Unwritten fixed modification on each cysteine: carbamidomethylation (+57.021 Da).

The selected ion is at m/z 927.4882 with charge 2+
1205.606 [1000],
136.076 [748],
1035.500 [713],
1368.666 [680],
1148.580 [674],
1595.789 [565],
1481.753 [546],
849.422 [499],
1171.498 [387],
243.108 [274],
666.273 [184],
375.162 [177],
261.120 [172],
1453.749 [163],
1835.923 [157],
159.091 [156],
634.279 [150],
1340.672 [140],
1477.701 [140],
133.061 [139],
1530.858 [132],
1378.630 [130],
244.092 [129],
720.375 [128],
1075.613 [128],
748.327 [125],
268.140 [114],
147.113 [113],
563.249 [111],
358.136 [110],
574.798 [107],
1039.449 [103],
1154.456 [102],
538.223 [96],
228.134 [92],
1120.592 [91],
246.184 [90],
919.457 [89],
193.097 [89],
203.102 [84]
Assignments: y(1) (147.113) | y(2) (246.184) | y(9) (1075.613) | y(13) (1530.858) | b(6) (666.273) | b(12)-H2O (1378.630) | b(13)-H2O (1477.701)
Best match: (-17.03)-QPDVNELKECLSVLVK
Reliability: highly likely, 90%
Share of listed intensity explained: 9%
Backbone bonds with an ion: 5 of 15
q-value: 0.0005
From protein: E3 ubiquitin-protein ligase HERC2 (HERC2, O95714)
Protein positions: 106-121
Protein's organism: Homo sapiens
Observed mass: 1852.962 Da
Residues the ladder does not order: Q1-D3, V4-E6, K8-L14

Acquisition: The sample analysed here came from Homo sapiens. NP-40 lysis of USP20-Flag-overexpressing cells; anti-Flag or IgG immunoprecipitation with Protein A/G beads; tryptic digestion; nanoLC (EASY-nLC 1200, 25 cm C18, 90 min gradient) on an Orbitrap Exploris 480 with DDA HCD; MaxQuant search. Recorded for this sample: material: cell lysate immunoprecipitate; genotype: USP20-Flag overexpression; treatment: anti-Flag (USP20-Flag) pull-down. Proteins were cut into peptides with trypsin. For these measurements the instrument was Orbitrap Exploris 480. The software merged each recognised isotope cluster into one peak at charge 1.